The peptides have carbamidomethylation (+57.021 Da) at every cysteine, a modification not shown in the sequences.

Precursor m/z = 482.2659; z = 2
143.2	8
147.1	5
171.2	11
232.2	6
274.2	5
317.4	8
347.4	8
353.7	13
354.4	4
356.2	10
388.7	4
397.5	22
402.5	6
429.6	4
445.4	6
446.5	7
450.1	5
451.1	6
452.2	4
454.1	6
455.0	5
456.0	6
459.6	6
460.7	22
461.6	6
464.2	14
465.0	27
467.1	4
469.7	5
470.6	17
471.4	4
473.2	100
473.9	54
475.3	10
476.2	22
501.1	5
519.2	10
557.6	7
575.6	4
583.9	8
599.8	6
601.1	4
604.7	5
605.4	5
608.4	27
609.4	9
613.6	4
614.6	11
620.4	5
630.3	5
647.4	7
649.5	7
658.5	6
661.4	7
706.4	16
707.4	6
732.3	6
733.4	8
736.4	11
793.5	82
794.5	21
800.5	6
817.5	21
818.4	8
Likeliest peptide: GIGQYQAVK
P(correct): 99%
Mods: none
Elemental formula: C43H70N12O13
Precursor mass error: -1.3 ppm
Share of listed intensity explained: 48%
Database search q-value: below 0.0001
Peak assignments: 147.1 y1, 317.4 y3, 445.4 y4, 608.4 y5, 736.4 y6, 793.5 y7, 397.5 y7++, 171.2 b2, 356.2 b4, 519.2 b5, 647.4 b6, 817.5 b8, 630.3 b6-NH3, 800.5 b8-NH3, 143.2 a2, 473.2 prec-H2O++, 609.4 y5 M+1, 794.5 y7 M+1, 818.4 b8 M+1

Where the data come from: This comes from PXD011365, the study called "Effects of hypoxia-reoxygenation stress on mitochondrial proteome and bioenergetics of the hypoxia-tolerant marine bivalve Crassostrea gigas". Sample: Magallana gigas. The sample: material: gill mitochondria; extract: phosphoprotein-enriched mitochondrial proteins. The protease used was trypsin. Low-resolution MS/MS; allow 0.5 m/z on fragment masses.